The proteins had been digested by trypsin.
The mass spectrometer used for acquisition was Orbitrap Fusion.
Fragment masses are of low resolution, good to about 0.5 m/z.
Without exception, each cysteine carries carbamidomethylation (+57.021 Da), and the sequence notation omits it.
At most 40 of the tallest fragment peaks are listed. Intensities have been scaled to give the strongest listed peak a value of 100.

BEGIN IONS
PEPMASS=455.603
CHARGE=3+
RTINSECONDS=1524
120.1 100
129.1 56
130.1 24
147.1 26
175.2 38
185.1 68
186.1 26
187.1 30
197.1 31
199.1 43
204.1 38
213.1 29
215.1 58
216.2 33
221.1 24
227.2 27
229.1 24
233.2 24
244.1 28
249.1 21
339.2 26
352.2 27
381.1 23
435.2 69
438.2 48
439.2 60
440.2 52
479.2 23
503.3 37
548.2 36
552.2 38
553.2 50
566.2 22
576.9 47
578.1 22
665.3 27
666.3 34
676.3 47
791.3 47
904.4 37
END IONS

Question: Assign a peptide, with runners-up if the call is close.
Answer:
- VLFTLDKLPYR (secure)

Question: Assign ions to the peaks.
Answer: {"imm F": 120.1, "y3": 435.2, "a2": 185.1, "y6": 791.3, "y5": 676.3, "y9++": 576.9, "y1": 175.2, "y8++": 503.3, "y7": 904.4, "y4": 548.2, "b2": 213.1, "y5++": 339.2}

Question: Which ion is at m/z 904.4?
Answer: Ion y7 is the peak at m/z 904.4: the last 7 residues (LDKLPYR), charge 1+.